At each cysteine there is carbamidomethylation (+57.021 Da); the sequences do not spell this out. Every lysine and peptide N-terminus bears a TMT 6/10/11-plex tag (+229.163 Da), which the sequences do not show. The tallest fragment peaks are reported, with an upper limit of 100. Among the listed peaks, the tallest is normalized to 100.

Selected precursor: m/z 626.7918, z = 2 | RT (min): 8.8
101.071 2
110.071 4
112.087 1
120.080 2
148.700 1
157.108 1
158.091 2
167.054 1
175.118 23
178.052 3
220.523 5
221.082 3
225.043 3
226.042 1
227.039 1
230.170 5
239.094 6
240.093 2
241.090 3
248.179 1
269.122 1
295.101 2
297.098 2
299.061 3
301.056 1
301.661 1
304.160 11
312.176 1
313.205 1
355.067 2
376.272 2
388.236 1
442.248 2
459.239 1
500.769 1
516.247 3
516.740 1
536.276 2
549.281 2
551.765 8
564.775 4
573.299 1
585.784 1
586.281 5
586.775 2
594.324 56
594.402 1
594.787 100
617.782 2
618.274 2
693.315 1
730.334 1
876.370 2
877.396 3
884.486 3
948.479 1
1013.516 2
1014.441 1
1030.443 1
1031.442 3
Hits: {"M[+15.9949]ECQFHR": "strong, 90%"}
Mods: oxidation on M1
Error: -0.1 ppm
Intensity explained: 16%
Bonds covered: 4 of 6
Neutral mass: 1251.569 Da
Peak labels:
* 101.07 = imm Q
* 110.07 = imm H
* 112.09 = imm R-NH3
* 120.08 = imm F
* 157.11 = y1-H2O
* 158.09 = y1-NH3
* 175.12 = y1
* 230.17 = cleaved tag
* 312.18 = y2
* 442.25 = b2-CH4SO
* 459.24 = y3
* 617.78 = p-H2O^2
* 618.27 = p-NH3^2
* 730.33 = b4-CH4SO
* 876.37 = y6

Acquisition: Sample species: Oceanidesulfovibrio marinus. A sulfate-reducing bacterium isolated from deep-sea cold seep sediment was grown in sulfate-reducing medium with different added sulfur sources (sulfate, thiosulfate, sulfite, sulfide) or incubated in situ at a cold seep versus the laboratory, and its proteome was compared by TMT-labelled quantitative proteomics. The runs are high-pH reverse-phase fractions of a pooled TMT-labelled peptide mixture. Conditions of this sample: run type: fraction series; strain: CS1; material: cells. The proteins were cleaved with trypsin. Instrument: Q Exactive Plus, HCD.